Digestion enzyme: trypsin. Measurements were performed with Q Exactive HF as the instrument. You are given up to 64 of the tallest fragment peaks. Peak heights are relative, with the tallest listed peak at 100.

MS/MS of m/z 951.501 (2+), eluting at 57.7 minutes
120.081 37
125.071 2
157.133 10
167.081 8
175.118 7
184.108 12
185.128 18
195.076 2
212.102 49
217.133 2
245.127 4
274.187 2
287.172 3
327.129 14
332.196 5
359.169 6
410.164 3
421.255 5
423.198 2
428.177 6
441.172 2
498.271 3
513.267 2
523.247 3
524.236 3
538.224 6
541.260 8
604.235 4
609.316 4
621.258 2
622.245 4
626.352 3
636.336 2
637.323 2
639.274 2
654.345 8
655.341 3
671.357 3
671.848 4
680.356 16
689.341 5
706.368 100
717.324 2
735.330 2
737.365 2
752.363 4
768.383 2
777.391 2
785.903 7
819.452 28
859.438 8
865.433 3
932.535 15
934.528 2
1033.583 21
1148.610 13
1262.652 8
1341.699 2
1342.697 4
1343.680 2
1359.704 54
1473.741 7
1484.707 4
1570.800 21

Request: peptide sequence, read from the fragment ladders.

The precursor, m/z 951.501 with charge state 2+, has neutral mass 1900.987 Da.

y series | from C-terminus | start H2O + H+ (19.018):
y1 175.118: +156.100 = R
y2 274.187: +99.069 = V
y3 421.255: +147.068 = F
y5 609.316: +188.061 = a gap, perhaps G + M, or S + T
y6 706.368: +97.052 = P
y7 819.452: +113.084 = L/I
y8 932.535: +113.083 = L/I
y9 1033.583: +101.048 = T
y10 1148.610: +115.027 = D
y11 1262.652: +114.042 = N
y12 1359.704: +97.052 = P
y13 1473.741: +114.037 = N
y14 1570.800: +97.059 = P
Spacing between the final y ion and MH+: 331.19 = residues not identified by this step

b series read N-terminus first; origin at a proton (1.007):
b2 185.128: +184.121 = a gap, perhaps A + L/I
b3 332.196: +147.068 = F

That gives (184.121 Da)FPNPNDTLLP(188.061 Da)FVR; these steps do not settle the rest. Read L as L or I.

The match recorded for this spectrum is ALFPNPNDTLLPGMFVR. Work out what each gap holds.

The gap of 184.121 is AL, calculated 184.121.
The gap of 188.061 is GM, calculated 188.062.
Calculated mass 1900.987 Da; observed 1900.987 Da.

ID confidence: 99%
Matched peaks:
ion	m/z
Imm-F	120.08
a2	157.13
y1	175.12
internal PN-CO	184.11
b2	185.13
internal PN	212.10
internal FP-CO	217.13
internal FP	245.13
y2	274.19
internal PND	327.13
b3	332.20
internal FPN	359.17
y3	421.26
internal PNPN	423.20
internal PNDT	428.18
internal NPND	441.17
internal PNPND	538.22
internal PNDTL	541.26
y5	609.32
internal PNPNDT	639.27
internal PNDTLL	654.35
y12-H2O^2	671.36
y12-NH3^2	671.85
y12^2	680.36
y6-NH3	689.34
y6	706.37
y14-NH3^2	777.39
y14^2	785.90
y7	819.45
y15^2	859.44
y8	932.54
y9	1033.58
y10	1148.61
y11	1262.65
y12-H2O	1341.70
y12-H2O iso1	1342.70
y12	1359.70
y13	1473.74
y14	1570.80